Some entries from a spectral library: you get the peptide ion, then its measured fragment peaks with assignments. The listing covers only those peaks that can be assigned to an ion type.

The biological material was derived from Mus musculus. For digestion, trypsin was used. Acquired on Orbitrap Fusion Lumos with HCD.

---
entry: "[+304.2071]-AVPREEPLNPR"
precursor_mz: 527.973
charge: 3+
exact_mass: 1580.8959
mz_array: [158.0925, 175.1190, 255.1456, 272.1724, 305.2154, 364.7413, 369.1893, 376.2522, 429.2647, 475.3208, 493.7842, 545.7861, 596.3521, 598.8528, 655.8733, 725.3932, 854.4420, 1090.5670]
intensity_array: [11, 49, 75, 30, 43, 19, 15, 46, 13, 68, 55, 42, 100, 26, 73, 29, 29, 65]
assignment: ["y1-17", "y1", "y2-17", "y2", "whole tag", "b4^2", "y3-17", "b1", "b5^2", "b2", "b6^2", "y9-17^2", "y5", "b8^2", "b9^2", "y6", "y7", "y9-17"]
Conf.: 99%

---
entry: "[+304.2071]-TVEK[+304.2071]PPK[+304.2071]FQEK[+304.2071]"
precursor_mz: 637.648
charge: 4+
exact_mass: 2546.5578
mz_array: [305.2148, 406.2633, 451.3204, 505.3327, 533.8416, 565.0359, 580.3630, 582.3702, 633.1459, 633.3931, 634.3749, 656.7442, 692.9260, 699.7605, 708.4233, 714.7797, 741.4532, 855.4928, 1066.6802, 1481.9005]
intensity_array: [62, 30, 73, 19, 64, 11, 39, 14, 13, 19, 35, 11, 23, 13, 25, 11, 100, 38, 19, 36]
assignment: ["whole tag", "b1", "y1", "b2", "b4^2", "b7^3", "y2", "b5^2", "prec-18^4", "prec-17^4", "b3", "b9^3", "y6^2", "b10^3", "y3", "y10^3", "y7^2", "y4", "b4", "y7"]
Conf.: 99%

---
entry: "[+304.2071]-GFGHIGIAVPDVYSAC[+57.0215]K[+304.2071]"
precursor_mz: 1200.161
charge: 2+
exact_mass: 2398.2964
mz_array: [451.3196, 509.3070, 566.3303, 611.3530, 675.3886, 703.3843, 816.4685, 873.4919, 986.5670, 987.5772, 1057.6151, 1243.6321]
intensity_array: [40, 29, 27, 39, 71, 100, 46, 31, 31, 37, 64, 47]
assignment: ["y1", "b2", "b3", "y2", "a4", "b4", "b5", "b6", "b7", "b7 isotope", "b8", "y8"]
Conf.: 99%

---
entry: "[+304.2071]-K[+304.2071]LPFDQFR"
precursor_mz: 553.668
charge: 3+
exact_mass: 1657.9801
mz_array: [120.0809, 158.0924, 175.1191, 305.1616, 305.2149, 322.1872, 360.1563, 369.2621, 425.8047, 432.2363, 433.2174, 450.2465, 547.8654, 605.3796, 669.4083, 809.3953, 922.4796]
intensity_array: [24, 11, 37, 8, 15, 5, 6, 25, 31, 5, 7, 100, 7, 37, 11, 42, 16]
assignment: ["imm. F", "y1-17", "y1", "y2-17", "whole tag", "y2", "int PFD", "b1^2", "b2^2", "y3-18", "y3-17", "y3", "b4^2", "b5^2", "b6^2", "y6", "y7"]
Conf.: 99%

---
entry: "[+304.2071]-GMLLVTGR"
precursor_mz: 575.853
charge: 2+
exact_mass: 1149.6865
mz_array: [112.0872, 158.0925, 175.1191, 215.1139, 232.1410, 305.2150, 316.1621, 333.1895, 362.2356, 432.2558, 493.2775, 545.3404, 578.3669, 606.3616, 719.4466, 818.5152]
intensity_array: [14, 32, 78, 15, 13, 64, 20, 18, 14, 13, 26, 10, 11, 77, 100, 34]
assignment: ["imm. R-17", "y1-17", "y1", "y2-17", "y2", "whole tag", "y3-17", "y3", "b1", "y4", "b2", "y5", "a3", "b3", "b4", "b5"]
Conf.: 99%